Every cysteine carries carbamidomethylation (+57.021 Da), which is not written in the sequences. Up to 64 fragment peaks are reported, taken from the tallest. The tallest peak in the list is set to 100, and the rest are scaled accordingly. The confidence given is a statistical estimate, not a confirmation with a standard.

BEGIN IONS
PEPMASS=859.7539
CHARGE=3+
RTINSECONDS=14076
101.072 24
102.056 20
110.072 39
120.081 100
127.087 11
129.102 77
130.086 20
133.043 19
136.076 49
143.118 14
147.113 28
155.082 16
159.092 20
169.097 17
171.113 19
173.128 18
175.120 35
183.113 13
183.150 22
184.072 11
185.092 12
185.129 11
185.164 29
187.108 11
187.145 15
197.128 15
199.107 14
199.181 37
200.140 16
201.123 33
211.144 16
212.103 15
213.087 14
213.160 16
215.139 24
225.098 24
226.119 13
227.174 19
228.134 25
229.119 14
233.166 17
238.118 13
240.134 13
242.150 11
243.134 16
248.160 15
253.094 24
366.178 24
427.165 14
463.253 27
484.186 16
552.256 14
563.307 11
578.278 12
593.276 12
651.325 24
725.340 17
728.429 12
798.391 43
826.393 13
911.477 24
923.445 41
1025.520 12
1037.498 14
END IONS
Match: N(deam)HIWVFINCLIENPTFDSQTK, 99%
PTMs: deamidation on N1
Monoisotopic mass: 2576.2370 Da
Explained intensity: 49%
Bond coverage: 16 of 20
Organism: Homo sapiens
Precursor neutral mass: 2576.240 Da
Residues whose order the peaks leave open: N1-H2, L10-E12, S18-Q19
Fragment matches: 147.113 y1, 248.160 y2, 463.253 y4, 578.278 y5, 725.340 y6, 826.393 y7, 923.445 y8, 1037.498 y9, 253.094 b2, 366.178 b3, 552.256 b4, 651.325 b5, 798.391 b6, 911.477 b7, 1025.520 b8, 593.276 b9++, 129.102 y1-H2O, 130.086 y1-NH3, 225.098 a2, 101.072 imm. Q, 102.056 imm. E, 110.072 imm. H, 120.081 imm. F, 133.043 imm. C(cam), 159.092 imm. W

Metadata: Sample organism: Homo sapiens. Recorded for this sample: material: fibroblast cells; treatment: interleukin 1-beta; extract: nuclear protein fraction; method: data-dependent LC-MS/MS, Q Exactive, label-free. Enzyme: trypsin. Fragmentation: HCD.